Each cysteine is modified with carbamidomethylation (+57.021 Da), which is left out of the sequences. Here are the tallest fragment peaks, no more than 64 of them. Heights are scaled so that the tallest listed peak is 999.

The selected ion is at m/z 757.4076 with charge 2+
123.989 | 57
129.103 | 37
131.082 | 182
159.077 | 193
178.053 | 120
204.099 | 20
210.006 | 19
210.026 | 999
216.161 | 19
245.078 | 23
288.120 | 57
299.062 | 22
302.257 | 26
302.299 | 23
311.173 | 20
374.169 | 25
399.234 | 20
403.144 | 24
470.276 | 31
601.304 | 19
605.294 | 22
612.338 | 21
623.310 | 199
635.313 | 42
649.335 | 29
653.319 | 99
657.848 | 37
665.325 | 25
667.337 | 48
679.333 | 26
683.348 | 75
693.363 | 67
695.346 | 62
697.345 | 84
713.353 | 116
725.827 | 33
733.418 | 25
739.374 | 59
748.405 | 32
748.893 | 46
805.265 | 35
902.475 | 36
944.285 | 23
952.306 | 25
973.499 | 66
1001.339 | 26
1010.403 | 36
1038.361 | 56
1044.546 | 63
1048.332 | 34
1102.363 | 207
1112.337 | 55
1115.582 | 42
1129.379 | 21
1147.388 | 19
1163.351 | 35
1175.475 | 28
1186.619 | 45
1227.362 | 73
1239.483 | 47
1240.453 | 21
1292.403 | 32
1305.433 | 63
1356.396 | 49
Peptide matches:
* KAQAAAAAAEREAQK 0.90
Chemical formula: C62H108N22O22
Matched intensity: 14%
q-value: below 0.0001
Source protein: Uncharacterized protein (Esi_0015_0135, D8LFM2)
Location: 550-564
Fragment ions: 902.475: y8, 973.499: y9, 1044.546: y10, 1115.582: y11, 1186.619: y12, 657.848: y13 2+, 693.363: y14 2+, 399.234: b4, 470.276: b5, 612.338: b7, 129.103: y1-H2O, 649.335: y13-NH3 2+, 311.173: b3-NH3, 748.405: p-H2O 2+, 748.893: p-NH3 2+

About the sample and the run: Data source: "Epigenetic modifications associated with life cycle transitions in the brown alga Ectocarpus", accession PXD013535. The sample under study is from Ectocarpus siliculosus. The sample: strain: Ec32; material: histones from isolated nuclei; extract: acid-extracted histones, SDS-PAGE gel band, protease digest. Peptides were produced with trypsin as the protease. Instrument and fragmentation method: Q Exactive HF-X, HCD.